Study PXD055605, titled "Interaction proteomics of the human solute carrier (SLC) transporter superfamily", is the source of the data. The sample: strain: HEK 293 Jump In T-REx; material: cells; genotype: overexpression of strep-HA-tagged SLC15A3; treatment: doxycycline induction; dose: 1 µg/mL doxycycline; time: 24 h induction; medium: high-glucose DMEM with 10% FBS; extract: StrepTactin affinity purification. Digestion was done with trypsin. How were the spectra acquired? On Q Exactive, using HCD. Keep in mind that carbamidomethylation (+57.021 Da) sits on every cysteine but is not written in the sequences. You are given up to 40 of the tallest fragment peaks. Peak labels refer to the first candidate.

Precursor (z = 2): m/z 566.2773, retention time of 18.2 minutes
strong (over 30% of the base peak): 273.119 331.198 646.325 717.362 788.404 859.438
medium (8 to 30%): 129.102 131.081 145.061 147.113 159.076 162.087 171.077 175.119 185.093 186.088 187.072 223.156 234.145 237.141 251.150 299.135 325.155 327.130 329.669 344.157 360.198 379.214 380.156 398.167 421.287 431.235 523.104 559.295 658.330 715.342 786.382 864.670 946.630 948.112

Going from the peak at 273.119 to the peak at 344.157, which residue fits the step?
The distance between the peaks is 71.038, which fits the residue mass of alanine (A), 71.037.

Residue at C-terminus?
That is arginine (R).

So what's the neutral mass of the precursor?
Result 1130.540 Da; calc: (m/z − 1.00728) × 2.

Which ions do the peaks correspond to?
| m/z | ion |
|---|---|
| 175.119 | y1 |
| 360.198 | y4 |
| 431.235 | y5 |
| 559.295 | y6 |
| 646.325 | y7 |
| 717.362 | y8 |
| 788.404 | y9 |
| 859.438 | y10 |
| 145.061 | b2 |
| 273.119 | b3 |
| 344.157 | b4 |
| 327.130 | b4-17 |
| 398.167 | b5-17 |
| 131.081 | AS-28 internal |
| 159.076 | AS internal |
| 186.088 | GQ internal |

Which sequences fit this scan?
SGQAAASQAGGAR 99%

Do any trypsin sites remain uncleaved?
No site was missed.

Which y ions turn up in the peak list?
y1, y4, y5, y6, y7, y8, y9 and y10.

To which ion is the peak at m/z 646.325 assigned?
Peak m/z 646.325 -> y7: the last 7 residues (SQAGGAR), charge 1+.

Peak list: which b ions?
b2, b3 and b4.